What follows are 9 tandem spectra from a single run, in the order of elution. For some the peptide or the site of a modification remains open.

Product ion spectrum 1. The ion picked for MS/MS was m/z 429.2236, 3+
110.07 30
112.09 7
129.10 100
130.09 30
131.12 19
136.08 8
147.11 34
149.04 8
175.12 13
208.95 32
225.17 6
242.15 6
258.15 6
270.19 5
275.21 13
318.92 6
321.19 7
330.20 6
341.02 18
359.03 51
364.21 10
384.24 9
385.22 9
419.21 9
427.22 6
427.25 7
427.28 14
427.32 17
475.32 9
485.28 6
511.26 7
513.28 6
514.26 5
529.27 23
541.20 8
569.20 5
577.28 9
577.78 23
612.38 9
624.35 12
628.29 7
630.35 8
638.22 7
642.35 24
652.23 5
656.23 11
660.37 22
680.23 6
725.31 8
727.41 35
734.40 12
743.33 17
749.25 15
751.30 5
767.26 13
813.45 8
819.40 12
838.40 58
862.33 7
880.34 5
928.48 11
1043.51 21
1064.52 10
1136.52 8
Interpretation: LQDDSNHSIKK selected as M+1
Match confidence: secure, 99%
Cleavages seen: 7 of 10
Interpreted peaks: 147.11 y1, 275.21 y2, 475.32 y4, 612.38 y5, 813.45 y7, 928.48 y8, 1043.51 y9, 242.15 b2, 129.10 y1-H2O, 130.09 y1-NH3, 577.28 y10-H2O 2+, 577.78 y10-NH3 2+, 880.34 b8-NH3, 110.07 Imm-H

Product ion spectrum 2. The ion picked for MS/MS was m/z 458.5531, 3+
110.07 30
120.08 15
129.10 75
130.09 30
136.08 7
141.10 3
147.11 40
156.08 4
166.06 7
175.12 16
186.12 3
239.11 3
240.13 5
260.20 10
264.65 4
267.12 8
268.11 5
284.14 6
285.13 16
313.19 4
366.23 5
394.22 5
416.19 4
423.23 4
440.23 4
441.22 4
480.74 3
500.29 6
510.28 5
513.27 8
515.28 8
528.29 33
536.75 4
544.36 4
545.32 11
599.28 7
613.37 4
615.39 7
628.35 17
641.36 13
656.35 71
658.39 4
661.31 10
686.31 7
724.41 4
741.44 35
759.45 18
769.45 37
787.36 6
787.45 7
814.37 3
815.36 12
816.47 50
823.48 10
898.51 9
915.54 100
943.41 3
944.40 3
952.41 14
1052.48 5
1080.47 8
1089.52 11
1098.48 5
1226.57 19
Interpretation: FHETRPDSEQK
Match confidence: favoured, 70%
Interpreted peaks: 147.11 y1, 480.74 y8 2+, 1089.52 y9, 1226.57 y10, 285.13 b2, 129.10 y1-H2O, 130.09 y1-NH3, 536.75 y9-NH3 2+, 110.07 Imm-H, 120.08 Imm-F

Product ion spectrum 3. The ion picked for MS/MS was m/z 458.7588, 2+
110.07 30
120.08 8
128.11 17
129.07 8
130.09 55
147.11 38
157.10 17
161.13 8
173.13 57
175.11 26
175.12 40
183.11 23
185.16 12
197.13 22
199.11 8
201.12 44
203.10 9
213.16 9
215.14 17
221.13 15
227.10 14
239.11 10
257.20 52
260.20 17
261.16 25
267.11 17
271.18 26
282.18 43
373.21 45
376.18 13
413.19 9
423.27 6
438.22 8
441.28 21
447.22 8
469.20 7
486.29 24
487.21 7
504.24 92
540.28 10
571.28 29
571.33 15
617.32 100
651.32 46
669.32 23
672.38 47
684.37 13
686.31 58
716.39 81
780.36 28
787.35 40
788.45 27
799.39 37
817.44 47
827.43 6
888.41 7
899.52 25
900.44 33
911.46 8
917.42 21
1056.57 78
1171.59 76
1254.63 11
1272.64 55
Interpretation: VTVLGADNK
Match confidence: secure, 99%
Cleavages seen: 8 of 8
Interpreted peaks: 147.11 y1, 261.16 y2, 376.18 y3, 447.22 y4, 504.24 y5, 617.32 y6, 716.39 y7, 817.44 y8, 201.12 b2, 130.09 y1-NH3, 487.21 y5-NH3, 183.11 b2-H2O, 282.18 b3-H2O, 173.13 a2

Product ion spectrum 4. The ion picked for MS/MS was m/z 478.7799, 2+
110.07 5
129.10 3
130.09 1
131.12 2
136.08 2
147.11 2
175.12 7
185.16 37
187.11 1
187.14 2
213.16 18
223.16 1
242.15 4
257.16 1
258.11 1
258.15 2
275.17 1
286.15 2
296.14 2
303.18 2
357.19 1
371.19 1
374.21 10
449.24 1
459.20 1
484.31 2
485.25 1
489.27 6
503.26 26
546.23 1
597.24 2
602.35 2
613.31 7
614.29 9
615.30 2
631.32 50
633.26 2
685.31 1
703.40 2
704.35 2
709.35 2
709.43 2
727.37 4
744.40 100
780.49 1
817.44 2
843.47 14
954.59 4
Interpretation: LVIQEAQR
Match confidence: secure, 99%
Cleavages seen: 7 of 7
Interpreted peaks: 175.12 y1, 303.18 y2, 374.21 y3, 503.26 y4, 631.32 y5, 744.40 y6, 843.47 y7, 213.16 b2, 286.15 y2-NH3, 357.19 y3-NH3, 485.25 y4-H2O, 613.31 y5-H2O, 614.29 y5-NH3, 727.37 y6-NH3, 185.16 a2, 242.15 internal IQ, 258.11 internal QE, 371.19 internal IQE

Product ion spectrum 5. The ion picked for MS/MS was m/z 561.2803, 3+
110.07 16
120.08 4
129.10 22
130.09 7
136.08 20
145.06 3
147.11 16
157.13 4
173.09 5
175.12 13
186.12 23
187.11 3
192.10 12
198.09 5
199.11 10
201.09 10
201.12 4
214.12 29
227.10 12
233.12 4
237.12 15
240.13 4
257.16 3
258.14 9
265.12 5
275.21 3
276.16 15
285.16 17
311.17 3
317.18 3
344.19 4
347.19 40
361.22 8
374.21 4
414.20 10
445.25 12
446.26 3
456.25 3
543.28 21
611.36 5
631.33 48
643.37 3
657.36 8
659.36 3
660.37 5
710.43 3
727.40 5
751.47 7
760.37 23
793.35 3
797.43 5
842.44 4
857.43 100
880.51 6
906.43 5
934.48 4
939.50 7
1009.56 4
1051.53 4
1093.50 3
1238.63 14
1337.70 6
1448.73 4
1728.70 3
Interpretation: GSAEVDNEESYLIKK
Match confidence: secure, 98%
Cleavages seen: 8 of 14
Interpreted peaks: 147.11 y1, 275.21 y2, 751.47 y6, 880.51 y7, 1009.56 y8, 1238.63 y10, 1337.70 y11, 145.06 b2, 129.10 y1-H2O, 130.09 y1-NH3, 1448.73 y12-H2O, 198.09 b3-H2O, 136.08 Imm-Y

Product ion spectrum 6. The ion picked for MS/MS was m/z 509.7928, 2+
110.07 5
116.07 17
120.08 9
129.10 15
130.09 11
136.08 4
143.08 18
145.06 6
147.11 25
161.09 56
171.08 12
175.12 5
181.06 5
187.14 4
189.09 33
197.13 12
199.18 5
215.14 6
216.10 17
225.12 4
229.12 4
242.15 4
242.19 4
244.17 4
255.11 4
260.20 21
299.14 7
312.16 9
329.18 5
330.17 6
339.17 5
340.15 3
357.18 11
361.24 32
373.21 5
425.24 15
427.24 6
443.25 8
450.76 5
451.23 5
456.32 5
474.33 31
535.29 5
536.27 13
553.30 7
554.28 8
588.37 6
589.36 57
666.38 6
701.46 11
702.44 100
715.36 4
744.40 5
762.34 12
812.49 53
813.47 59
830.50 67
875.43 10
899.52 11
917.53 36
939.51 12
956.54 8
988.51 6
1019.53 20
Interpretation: TSQLN[+0.9840]LTLK
Match confidence: secure, 99%
Cleavages seen: 8 of 8
Interpreted peaks: 147.11 y1, 260.20 y2, 361.24 y3, 474.33 y4, 589.36 y5, 702.44 y6, 830.50 y7, 917.53 y8, 189.09 b2, 129.10 y1-H2O, 130.09 y1-NH3, 242.19 y2-H2O, 456.32 y4-H2O, 812.49 y7-H2O, 813.47 y7-NH3, 899.52 y8-H2O, 450.76 y8-NH3 2+, 171.08 b2-H2O, 299.14 b3-H2O, 161.09 a2, 187.14 internal LT-CO, 197.13 internal LT-H2O, 215.14 internal LT, 216.10 internal SQ, 229.12 internal LN[+0.9840], 242.15 internal QL, 312.16 internal N[+0.9840]LT-H2O, 329.18 internal SQL, 330.17 internal N[+0.9840]LT, 357.18 internal QLN[+0.9840], 443.25 internal LN[+0.9840]LT

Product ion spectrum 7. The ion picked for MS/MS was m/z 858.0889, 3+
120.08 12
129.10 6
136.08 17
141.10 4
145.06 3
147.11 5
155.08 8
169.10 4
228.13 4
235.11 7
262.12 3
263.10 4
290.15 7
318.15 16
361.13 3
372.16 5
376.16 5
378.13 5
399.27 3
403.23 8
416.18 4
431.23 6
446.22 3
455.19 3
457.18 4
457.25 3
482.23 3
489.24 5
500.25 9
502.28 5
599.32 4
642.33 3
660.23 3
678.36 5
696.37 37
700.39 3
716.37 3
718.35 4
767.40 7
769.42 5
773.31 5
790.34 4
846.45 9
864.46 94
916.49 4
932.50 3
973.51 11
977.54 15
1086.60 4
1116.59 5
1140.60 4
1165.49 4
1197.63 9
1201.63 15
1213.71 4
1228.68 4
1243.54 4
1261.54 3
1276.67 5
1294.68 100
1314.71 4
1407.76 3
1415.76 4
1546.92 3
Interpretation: GSTDMANLFNNLPGYLPAPVHTDK
Match confidence: secure, 99%
Cleavages seen: 14 of 23
Interpreted peaks: 147.11 y1, 500.25 y4, 599.32 y5, 696.37 y6, 767.40 y7, 864.46 y8, 977.54 y9, 1140.60 y10, 1197.63 y11, 1294.68 y12, 1407.76 y13, 145.06 b2, 361.13 b4, 790.34 b8, 1165.49 b11, 129.10 y1-H2O, 482.23 y4-H2O, 678.36 y6-H2O, 846.45 y8-H2O, 1276.67 y12-H2O, 660.23 b7-NH3, 773.31 b8-NH3, 1261.54 b12-NH3, 141.10 internal PA-CO, 155.08 internal PG, 169.10 internal PA, 228.13 internal NL, 262.12 internal FN, 318.15 internal PGY, 376.16 internal FNN, 431.23 internal LPGY, 489.24 internal NLFN, 502.28 internal PAPVH, 120.08 Imm-F, 136.08 Imm-Y

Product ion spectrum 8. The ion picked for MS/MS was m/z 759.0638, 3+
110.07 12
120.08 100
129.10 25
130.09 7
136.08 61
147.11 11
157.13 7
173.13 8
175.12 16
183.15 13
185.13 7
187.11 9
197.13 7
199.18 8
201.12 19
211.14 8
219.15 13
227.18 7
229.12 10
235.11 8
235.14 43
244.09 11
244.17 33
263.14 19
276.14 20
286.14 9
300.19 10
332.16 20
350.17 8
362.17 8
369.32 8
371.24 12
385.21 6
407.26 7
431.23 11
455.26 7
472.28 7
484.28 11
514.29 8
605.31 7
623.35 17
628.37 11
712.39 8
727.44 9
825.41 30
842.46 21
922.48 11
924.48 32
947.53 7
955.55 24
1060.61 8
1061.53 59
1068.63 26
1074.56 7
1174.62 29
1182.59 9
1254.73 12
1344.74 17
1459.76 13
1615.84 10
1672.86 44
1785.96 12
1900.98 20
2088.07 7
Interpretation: GAFVDIGGVDGLLHVSDIAYTR
Match confidence: secure, 99%
Cleavages seen: 13 of 21
Interpreted peaks: 175.12 y1, 623.35 y5, 825.41 y7, 924.48 y8, 1061.53 y9, 1174.62 y10, 1344.74 y12, 1459.76 y13, 1615.84 y15, 1672.86 y16, 1785.96 y17, 1900.98 y18, 276.14 b3, 157.13 internal IA-CO, 185.13 internal IA, 187.11 internal VS, 199.18 internal LL-CO, 201.12 internal DI-CO, 227.18 internal LL, 229.12 internal DI, 235.11 internal AY, 286.14 internal DIG, 362.17 internal FVD, 385.21 internal VDIG, 110.07 Imm-H, 120.08 Imm-F, 136.08 Imm-Y

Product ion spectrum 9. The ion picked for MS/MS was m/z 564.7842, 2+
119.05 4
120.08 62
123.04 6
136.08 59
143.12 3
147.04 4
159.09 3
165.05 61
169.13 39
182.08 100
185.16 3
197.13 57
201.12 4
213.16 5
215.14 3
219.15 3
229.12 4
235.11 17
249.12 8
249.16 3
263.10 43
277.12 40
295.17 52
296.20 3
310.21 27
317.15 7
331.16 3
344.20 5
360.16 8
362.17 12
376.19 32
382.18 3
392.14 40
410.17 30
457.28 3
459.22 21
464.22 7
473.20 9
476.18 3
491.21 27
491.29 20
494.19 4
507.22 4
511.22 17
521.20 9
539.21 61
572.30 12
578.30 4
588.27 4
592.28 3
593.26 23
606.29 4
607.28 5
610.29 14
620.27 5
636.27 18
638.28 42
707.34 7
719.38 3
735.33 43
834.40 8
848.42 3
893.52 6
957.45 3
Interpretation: FDFEVPVLY
Match confidence: secure, 99%
Cleavages seen: 7 of 8
Interpreted peaks: 182.08 y1, 295.17 y2, 491.29 y4, 263.10 b2, 410.17 b3, 539.21 b4, 638.28 b5, 735.33 b6, 834.40 b7, 521.20 b4-H2O, 620.27 b5-H2O, 235.11 a2, 382.18 a3, 511.22 a4, 610.29 a5, 707.34 a6, 169.13 internal VP-CO, 185.16 internal VL-CO, 197.13 internal VP, 201.12 internal EV-CO, 213.16 internal VL, 229.12 internal EV, 249.12 internal FE-CO, 277.12 internal FE, 296.20 internal VPV, 310.21 internal PVL, 376.19 internal FEV, 392.14 internal DFE, 491.21 internal DFEV, 120.08 Imm-F, 136.08 Imm-Y

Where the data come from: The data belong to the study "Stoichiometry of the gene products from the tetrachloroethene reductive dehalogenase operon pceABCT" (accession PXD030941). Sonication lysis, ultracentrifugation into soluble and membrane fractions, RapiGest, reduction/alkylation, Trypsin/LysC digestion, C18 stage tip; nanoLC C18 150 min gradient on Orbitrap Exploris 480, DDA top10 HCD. Digestion: trypsin. Note that the instrument was Orbitrap Exploris 480.